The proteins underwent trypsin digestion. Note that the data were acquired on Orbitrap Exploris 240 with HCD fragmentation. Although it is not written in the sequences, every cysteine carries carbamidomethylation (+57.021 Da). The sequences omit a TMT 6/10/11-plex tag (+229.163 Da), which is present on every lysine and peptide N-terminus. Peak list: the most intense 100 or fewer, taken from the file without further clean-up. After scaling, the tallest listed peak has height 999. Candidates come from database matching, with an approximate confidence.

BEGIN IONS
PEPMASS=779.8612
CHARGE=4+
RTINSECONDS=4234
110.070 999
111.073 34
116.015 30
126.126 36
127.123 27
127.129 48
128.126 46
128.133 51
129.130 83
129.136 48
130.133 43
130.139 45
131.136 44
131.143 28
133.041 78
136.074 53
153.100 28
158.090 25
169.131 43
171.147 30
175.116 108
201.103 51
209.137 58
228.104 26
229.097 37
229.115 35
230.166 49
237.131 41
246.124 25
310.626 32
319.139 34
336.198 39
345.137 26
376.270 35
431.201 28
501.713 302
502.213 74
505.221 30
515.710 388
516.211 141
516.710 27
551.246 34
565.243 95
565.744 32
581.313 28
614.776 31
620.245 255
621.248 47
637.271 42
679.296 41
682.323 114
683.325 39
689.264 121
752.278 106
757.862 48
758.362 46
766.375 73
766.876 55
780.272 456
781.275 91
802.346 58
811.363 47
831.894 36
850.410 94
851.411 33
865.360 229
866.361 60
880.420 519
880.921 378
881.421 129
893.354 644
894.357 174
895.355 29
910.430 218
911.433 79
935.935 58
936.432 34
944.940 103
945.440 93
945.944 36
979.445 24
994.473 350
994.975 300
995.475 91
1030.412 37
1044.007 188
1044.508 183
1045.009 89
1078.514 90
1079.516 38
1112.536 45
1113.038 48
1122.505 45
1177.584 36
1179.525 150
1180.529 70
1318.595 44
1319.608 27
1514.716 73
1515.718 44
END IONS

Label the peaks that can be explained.
175.116 y1+ +R | 682.323 y5+ | 811.363 y6+ +E | 910.430 y7+ +V | 1122.505 y9+ +PD | 1179.525 y10+ +G | 766.375 y13++ +PVR | 831.894 y14++ +M | 880.420 y15++ +P | 944.940 y16++ +E | 994.473 y17++ +V | 1044.007 y18++ +V | 1112.536 y19++ +H | 505.221 b2+ +DC | 620.245 b3+ +D | 893.354 b5+ +CL | 1030.412 b6+ +H | 515.710 b6++ | 565.243 b7++ +V | 614.776 b8++ +V | 679.296 b9++ +E | 158.090 y1-NH3+ | 431.201 y3-NH3+ | 1318.595 y11-NH3+ | 1514.716 y13-NH3+ | 757.862 y13-NH3++ | 935.935 y16-H2O++ | 865.360 a5+ | 201.103 int PM-CO | 209.137 int HV-CO | 229.097 int PM | 229.115 int VE | 237.131 int HV | 336.198 int HVV | 581.313 int PMPVR | 110.070 H immonium | 133.041 C(cam) immonium | 136.074 Y immonium | 230.166 cleaved tag | 126.126 tag reporter | 127.123 tag reporter | 127.129 tag reporter | 128.126 tag reporter | 128.133 tag reporter | 129.130 tag reporter | 129.136 tag reporter | 130.133 tag reporter | 130.139 tag reporter | 131.136 tag reporter | 131.143 tag reporter | 111.073 H immonium isotope | 516.211 b6++ isotope | 516.710 b6++ 2nd isotope | 565.744 b7++ isotope | 621.248 b3+ isotope | 683.325 y5+ isotope | 758.362 y13-NH3++ isotope | 766.876 y13++ isotope | 866.361 a5+ isotope | 880.921 y15++ isotope | 881.421 y15++ 2nd isotope | 894.357 b5+ isotope | 895.355 b5+ 2nd isotope | 911.433 y7+ isotope | 936.432 y16-H2O++ isotope | 945.440 y16++ isotope | 945.944 y16++ 2nd isotope | 994.975 y17++ isotope | 995.475 y17++ 2nd isotope | 1044.508 y18++ isotope | 1045.009 y18++ 2nd isotope | 1113.038 y19++ isotope | 1180.529 y10+ isotope | 1319.608 y11-NH3+ isotope | 1515.718 y13-NH3+ isotope

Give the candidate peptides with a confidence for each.
DCDCLHVVEPMPVRGPDVEAYCLR
Confidence in the match: 99%
Other candidates: none

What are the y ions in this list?
y1, y5, y6, y7, y9, y10, y13, y14, y15, y16, y17, y18 and y19.

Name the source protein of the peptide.
Transmembrane protein 9B (Tmem9b, Q9JJR8), residues 66 to 89.